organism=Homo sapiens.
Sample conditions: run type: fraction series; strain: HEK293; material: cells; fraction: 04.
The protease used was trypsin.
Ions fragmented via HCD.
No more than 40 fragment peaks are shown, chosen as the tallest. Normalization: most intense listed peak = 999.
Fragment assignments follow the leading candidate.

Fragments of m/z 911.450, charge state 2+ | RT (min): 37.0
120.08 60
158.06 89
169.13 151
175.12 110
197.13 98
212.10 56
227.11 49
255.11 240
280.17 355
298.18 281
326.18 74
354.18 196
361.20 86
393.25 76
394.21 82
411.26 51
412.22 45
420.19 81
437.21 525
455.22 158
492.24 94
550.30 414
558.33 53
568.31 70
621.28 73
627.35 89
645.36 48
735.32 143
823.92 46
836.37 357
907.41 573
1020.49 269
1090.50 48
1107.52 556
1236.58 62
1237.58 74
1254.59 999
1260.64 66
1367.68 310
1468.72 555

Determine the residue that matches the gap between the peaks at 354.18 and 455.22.
It works out to 101.04, which fits threonine (T) (residue mass 101.05).

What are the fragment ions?
175.12: y1
361.20: y2
492.24: y3
621.28: y4
735.32: y5
836.37: y6
907.41: y7
1020.49: y8
1107.52: y9
1254.59: y10
1367.68: y11
1468.72: y12
158.06: b1
255.11: b2
354.18: b3
455.22: b4
568.31: b5
1090.50: y9-NH3
1236.58: y10-H2O
823.92: y14-H2O++
437.21: b4-H2O
550.30: b5-H2O
227.11: a2
326.18: a3
169.13: int PV-CO
197.13: int PV
280.17: int PVT-H2O
298.18: int PVT
411.26: int PVTI
558.33: int PVTIF
645.36: int PVTIFS
120.08: immonium F
1237.58: y10-H2O isotope

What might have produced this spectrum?
(carb)-NPVTIFSLATNEMWR (0.99)

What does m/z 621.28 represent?
For m/z 621.28, the assignment is y4: the last 4 residues (EMWR), charge 1+.

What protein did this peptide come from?
Single-stranded DNA-binding protein, mitochondrial (SSBP1, Q04837), residues 52 to 66.

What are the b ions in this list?
b1, b2, b3, b4 and b5.